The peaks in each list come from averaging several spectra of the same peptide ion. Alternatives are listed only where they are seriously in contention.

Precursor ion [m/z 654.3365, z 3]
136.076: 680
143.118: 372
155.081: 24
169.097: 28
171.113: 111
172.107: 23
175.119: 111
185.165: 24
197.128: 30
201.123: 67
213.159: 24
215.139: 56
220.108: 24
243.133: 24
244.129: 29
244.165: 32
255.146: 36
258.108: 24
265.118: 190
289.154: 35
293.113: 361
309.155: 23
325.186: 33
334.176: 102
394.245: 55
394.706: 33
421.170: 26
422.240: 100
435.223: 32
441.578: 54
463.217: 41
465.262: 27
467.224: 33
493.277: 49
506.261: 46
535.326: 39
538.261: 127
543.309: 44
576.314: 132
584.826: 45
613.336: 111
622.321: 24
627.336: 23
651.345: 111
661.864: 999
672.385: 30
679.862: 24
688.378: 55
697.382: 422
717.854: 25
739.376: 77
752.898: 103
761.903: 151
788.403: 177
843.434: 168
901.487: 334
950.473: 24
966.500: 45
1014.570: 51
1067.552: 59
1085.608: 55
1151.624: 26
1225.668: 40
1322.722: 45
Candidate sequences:
1. GIYEAPGM[+57.0215]ALLHIAYER: 98%
Modified residues: carbamidomethylation on M8
Elemental formula: C89H137N23O25S
Calculated monoisotopic mass: 1959.9877 Da
Share of listed intensity explained: 37%
Backbone bonds with an ion: 11 of 16
Protein: Argininosuccinate synthase (argG, P0A6E4)
Organism: Escherichia coli
Ion assignments: 136.076 = immonium Y, 143.118 = a2, 171.113 = b2, 175.119 = y1, 334.176 = b3, 394.706 = y6 2+, 435.223 = a4, 463.217 = b4, 467.224 = y3, 538.261 = y4, 543.309 = y9 2+, 651.345 = y5, 788.403 = y6, 901.487 = y7, 1014.570 = y8, 1085.608 = y9

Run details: Sample origin: Escherichia coli. Fragmented using HCD.